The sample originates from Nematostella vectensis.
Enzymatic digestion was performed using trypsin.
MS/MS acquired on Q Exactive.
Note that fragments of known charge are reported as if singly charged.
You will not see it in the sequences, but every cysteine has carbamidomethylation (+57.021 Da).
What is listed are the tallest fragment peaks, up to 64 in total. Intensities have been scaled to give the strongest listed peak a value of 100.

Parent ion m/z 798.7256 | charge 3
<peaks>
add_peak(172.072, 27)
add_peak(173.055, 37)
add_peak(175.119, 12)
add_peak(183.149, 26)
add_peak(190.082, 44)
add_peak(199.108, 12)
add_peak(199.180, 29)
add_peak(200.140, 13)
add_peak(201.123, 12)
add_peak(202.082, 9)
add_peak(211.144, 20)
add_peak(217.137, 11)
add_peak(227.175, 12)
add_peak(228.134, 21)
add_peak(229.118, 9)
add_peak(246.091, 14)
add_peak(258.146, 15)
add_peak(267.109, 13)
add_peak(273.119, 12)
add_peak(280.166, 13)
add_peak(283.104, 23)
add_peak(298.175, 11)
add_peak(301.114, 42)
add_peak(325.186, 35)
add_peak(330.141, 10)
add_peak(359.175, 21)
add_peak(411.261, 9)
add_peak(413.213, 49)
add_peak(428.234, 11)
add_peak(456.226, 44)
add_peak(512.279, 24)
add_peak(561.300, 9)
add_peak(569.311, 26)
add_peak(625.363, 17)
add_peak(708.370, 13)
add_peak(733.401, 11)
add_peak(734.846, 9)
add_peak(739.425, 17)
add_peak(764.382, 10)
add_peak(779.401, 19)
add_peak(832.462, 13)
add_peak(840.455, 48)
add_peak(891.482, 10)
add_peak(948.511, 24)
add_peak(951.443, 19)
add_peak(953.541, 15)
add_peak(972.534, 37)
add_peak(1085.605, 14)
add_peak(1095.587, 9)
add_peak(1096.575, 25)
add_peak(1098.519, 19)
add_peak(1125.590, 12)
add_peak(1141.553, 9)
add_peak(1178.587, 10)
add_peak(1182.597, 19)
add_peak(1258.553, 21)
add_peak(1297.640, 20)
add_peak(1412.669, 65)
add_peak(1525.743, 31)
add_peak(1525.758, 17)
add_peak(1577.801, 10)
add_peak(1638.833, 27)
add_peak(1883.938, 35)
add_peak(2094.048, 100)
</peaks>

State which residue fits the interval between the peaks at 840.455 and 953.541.
Spacing 113.086 -> leucine or isoleucine (L/I), residue mass 113.084.

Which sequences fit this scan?
DGQPLNMILDDGGDLTNLVHEK (confidence 0.99)

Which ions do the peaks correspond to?
y3 (413.213), y4 (512.279), y5 (625.363), y7 (840.455), y8 (953.541), y10 (1125.590), y11 (1182.597), y12 (1297.640), y13 (1412.669), y14 (1525.743), y15 (1638.833), y17 (1883.938), y19 (2094.048), b2 (173.055), b3 (301.114), y2-H2O (258.146), b3-H2O (283.104), a3 (273.119), internal PL-CO (183.149), internal IL-CO (199.180), internal LN-CO (200.140), internal LD-CO (201.123), internal PL (211.144), internal IL (227.175), internal LN (228.134), internal LD (229.118), internal NM (246.091), internal HE (267.109), internal PLN (325.186), internal LNM (359.175), internal PLNM (456.226), internal PLNMI (569.311)

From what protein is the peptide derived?
Adenosylhomocysteinase (NEMVEDRAFT_v1g234207, A7RME1), residues 124 to 145.

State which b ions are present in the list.
b2 and b3.